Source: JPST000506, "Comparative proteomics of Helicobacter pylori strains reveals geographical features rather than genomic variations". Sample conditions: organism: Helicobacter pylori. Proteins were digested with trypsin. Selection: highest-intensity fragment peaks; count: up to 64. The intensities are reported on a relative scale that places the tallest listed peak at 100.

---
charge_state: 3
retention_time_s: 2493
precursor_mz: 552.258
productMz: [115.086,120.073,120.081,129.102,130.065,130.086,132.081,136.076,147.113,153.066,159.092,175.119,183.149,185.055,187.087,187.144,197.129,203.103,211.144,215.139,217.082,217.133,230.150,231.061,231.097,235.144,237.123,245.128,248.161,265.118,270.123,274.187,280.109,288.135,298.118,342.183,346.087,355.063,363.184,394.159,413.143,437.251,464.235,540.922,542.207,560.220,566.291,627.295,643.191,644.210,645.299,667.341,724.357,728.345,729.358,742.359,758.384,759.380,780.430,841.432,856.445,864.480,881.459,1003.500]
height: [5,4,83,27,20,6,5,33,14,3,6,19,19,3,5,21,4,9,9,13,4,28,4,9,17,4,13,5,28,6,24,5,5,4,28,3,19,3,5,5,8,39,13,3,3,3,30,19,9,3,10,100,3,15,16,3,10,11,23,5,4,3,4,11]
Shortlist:
* EWDDDLTITEYVR 99%
Mods: none
Theoretical neutral mass: 1653.7522 Da
Intensity explained: 37%
Cleavages seen: 6 of 12
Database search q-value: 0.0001
Measured neutral mass: 1653.752 Da
Residues the ladder does not order: E1-T7
Annotation: y5 (667.341); y3 (437.251); Y immonium (136.076); y4 (566.291); b2-18 (298.118); y6 (780.430); y1 (175.119); int DDD (346.087); b5-18 (643.191); b3-18 (413.143); W immonium (159.092); y2 (274.187); int TEY (394.159); a2 (288.135)